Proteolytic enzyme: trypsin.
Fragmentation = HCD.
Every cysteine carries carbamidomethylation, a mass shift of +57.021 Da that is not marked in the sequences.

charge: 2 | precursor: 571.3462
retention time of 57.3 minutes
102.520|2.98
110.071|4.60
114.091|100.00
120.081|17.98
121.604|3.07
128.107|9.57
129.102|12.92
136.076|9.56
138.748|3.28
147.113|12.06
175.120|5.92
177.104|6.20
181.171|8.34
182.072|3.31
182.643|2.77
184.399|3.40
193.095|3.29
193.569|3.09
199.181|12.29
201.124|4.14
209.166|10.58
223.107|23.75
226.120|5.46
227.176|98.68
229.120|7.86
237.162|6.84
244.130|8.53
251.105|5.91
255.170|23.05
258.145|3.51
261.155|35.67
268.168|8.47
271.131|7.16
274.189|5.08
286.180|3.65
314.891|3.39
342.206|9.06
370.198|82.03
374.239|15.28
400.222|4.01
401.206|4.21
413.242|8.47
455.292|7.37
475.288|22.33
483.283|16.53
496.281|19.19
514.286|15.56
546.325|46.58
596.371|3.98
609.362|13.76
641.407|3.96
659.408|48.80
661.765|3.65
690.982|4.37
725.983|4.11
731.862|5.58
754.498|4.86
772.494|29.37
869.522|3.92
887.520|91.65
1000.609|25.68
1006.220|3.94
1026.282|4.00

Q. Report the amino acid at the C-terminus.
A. Lysine, symbol K.

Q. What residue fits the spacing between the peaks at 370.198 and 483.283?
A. The difference is 113.085, which corresponds to leucine or isoleucine (L/I), residue mass 113.084.

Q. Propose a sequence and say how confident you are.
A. (+42.01)-VLDIIATINK
Chance of being right: 99%

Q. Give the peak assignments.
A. a1 114.091; a2 227.176; y8 887.520; b3 370.198; y6 659.408; y5 546.325; y2 261.155; y7 772.494; y9 1000.609; b2 255.170; y4 475.288; b4 483.283; y3 374.239; y1-H2O 129.102; y1 147.113; a3 342.206; y2-NH3 244.130; DIIA internal 413.242; LD internal 229.120; b2-H2O 237.162; LD-CO internal 201.124; ATIN internal 400.222; b5 596.371

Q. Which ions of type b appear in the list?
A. b2, b3, b4 and b5.

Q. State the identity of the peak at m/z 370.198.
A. At m/z 370.198: b3, corresponding to the first 3 residues (VLD), charge 1+.